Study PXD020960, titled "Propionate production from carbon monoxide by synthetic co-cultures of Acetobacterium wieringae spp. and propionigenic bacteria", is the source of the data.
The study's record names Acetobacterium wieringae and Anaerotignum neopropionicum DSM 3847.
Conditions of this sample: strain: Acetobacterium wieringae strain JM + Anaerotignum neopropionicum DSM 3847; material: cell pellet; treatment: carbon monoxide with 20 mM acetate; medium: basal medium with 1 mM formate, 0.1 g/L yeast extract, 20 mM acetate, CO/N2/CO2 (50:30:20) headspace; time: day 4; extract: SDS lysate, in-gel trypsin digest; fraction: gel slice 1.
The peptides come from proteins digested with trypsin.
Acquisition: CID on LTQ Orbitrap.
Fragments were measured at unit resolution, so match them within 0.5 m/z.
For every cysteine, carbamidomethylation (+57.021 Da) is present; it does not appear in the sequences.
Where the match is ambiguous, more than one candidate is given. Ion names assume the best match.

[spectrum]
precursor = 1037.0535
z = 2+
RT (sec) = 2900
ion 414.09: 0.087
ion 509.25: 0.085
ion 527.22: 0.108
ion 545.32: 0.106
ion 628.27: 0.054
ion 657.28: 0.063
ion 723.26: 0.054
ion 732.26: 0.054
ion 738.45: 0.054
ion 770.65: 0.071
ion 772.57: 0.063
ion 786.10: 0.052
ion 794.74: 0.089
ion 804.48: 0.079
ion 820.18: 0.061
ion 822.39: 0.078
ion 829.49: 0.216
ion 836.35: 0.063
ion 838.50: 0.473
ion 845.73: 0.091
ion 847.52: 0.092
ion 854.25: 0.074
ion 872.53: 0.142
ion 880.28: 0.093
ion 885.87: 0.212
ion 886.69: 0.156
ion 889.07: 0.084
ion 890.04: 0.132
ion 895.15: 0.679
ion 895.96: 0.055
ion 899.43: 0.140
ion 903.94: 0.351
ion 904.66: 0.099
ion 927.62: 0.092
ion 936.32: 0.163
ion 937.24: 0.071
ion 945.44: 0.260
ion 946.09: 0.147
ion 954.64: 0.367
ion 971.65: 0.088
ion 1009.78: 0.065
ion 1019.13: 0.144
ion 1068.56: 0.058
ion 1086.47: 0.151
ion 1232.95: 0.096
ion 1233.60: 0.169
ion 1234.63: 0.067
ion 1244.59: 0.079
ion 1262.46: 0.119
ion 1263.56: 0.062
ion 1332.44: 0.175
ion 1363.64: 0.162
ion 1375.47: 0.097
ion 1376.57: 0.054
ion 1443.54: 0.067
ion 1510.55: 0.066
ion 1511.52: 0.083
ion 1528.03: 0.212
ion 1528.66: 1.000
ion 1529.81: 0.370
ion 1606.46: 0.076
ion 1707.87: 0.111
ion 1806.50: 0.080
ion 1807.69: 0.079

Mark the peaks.
414.09 is b5-H2O | 527.22 is b6-H2O | 545.32 is b6 | 723.26 is b8-H2O | 822.39 is b9-H2O | 872.53 is y7 | 895.15 is b17-H2O^2 | 903.94 is b17^2 | 954.64 is b18^2 | 971.65 is y8 | 1068.56 is y9-H2O | 1086.47 is y9 | 1233.60 is y10 | 1234.63 is y10 iso1 | 1332.44 is y11 | 1443.54 is b14 | 1528.66 is y13 | 1529.81 is y13 iso1 | 1707.87 is b16

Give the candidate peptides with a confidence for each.
1. ISSGSIPVVFDVNKYTVTF [0.99]

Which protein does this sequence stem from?
Ig domain-containing protein (FXB42_07885, A0A5D0WN88, Acetobacterium wieringae), residues 1240 to 1258.

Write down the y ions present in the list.
y7, y8, y9, y10, y11 and y13.

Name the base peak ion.
That peak, m/z 1528.66, is y13: the last 13 residues (PVVFDVNKYTVTF), charge 1+.